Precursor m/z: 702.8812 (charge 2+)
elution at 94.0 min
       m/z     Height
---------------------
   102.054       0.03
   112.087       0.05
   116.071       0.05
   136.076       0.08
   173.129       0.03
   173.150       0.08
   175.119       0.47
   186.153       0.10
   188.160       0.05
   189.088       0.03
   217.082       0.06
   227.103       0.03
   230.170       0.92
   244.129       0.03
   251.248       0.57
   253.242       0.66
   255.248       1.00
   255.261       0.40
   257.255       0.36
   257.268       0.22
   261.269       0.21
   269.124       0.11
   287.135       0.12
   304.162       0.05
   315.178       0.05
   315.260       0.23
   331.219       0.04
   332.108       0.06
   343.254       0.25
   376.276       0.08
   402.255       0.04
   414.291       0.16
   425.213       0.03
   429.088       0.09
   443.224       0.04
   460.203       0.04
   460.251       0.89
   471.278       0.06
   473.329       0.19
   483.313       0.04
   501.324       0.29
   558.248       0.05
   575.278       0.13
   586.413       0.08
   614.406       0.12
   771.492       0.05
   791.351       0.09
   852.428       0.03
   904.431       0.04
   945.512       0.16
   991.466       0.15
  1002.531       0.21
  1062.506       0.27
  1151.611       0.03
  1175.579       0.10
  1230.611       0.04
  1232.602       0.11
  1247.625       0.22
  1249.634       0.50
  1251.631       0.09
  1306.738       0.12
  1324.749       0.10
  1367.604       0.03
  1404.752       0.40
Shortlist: {"[TMT6plex]-LASISEDGVER": "99%"}
Formula: C56[13C]4H102N15[15N]O22 | Error: +1.4 ppm | Explained intensity: 48% | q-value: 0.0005 | From protein: Proteasome subunit beta (A0A3Q2D7G2) | Protein's organism: Cyprinodon variegatus | Neutral mass: 1403.748 Da
Peak identities: 175.12: y_1, 304.16: y_2, 460.25: y_4, 575.28: y_5, 791.35: y_7, 904.43: y_8, 991.47: y_9, 1062.51: y_10, 343.25: b_1, 414.29: b_2, 501.32: b_3, 614.41: b_4, 945.51: b_7, 1002.53: b_8, 287.14: y_2-NH3, 443.22: y_4-NH3, 558.25: y_5-NH3, 483.31: b_3-H2O, 315.26: a_1, 473.33: a_3, 586.41: a_4, 1404.75: prec, 332.11: int. SED, 102.05: imm(E), 112.09: imm(R-NH3), 230.17: intact tag

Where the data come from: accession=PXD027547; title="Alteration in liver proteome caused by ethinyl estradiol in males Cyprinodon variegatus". The sample material stems from Cyprinodon variegatus. Recorded for this sample: run type: fraction series; material: liver; sex: male; TMT mix: 5 ethinyl estradiol 100 ng/L pools and 5 solvent control (DMSO) pools; time: 7 days exposure. For digestion, trypsin was used. MS used: LTQ Orbitrap Elite.